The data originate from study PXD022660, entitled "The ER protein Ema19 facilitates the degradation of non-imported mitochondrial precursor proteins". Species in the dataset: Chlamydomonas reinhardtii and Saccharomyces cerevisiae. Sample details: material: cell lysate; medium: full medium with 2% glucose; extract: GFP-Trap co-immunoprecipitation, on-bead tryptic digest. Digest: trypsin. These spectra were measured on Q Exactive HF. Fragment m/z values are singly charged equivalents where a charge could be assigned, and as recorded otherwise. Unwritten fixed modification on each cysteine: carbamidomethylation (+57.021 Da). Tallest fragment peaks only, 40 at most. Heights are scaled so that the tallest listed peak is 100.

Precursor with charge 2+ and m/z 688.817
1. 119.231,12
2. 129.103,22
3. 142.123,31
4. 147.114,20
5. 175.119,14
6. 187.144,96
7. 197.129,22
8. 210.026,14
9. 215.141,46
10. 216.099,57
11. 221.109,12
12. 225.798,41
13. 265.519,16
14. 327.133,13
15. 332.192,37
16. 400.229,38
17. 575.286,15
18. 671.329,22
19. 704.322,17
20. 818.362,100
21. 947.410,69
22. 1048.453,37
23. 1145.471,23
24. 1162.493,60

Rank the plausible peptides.
ITNTENENENAK
Probability correct: 0.99
Lower-ranked matches: nothing close

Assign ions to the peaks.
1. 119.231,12 [none]
2. 129.103,22 [y1-H2O]
3. 142.123,31 [none]
4. 147.114,20 [y1]
5. 175.119,14 [none]
6. 187.144,96 [a2]
7. 197.129,22 [b2-H2O]
8. 210.026,14 [none]
9. 215.141,46 [b2]
10. 216.099,57 [internal TN]
11. 221.109,12 [none]
12. 225.798,41 [none]
13. 265.519,16 [none]
14. 327.133,13 [none]
15. 332.192,37 [y3]
16. 400.229,38 [none]
17. 575.286,15 [y5]
18. 671.329,22 [none]
19. 704.322,17 [y6]
20. 818.362,100 [y7]
21. 947.410,69 [y8]
22. 1048.453,37 [y9]
23. 1145.471,23 [y10-NH3]
24. 1162.493,60 [y10]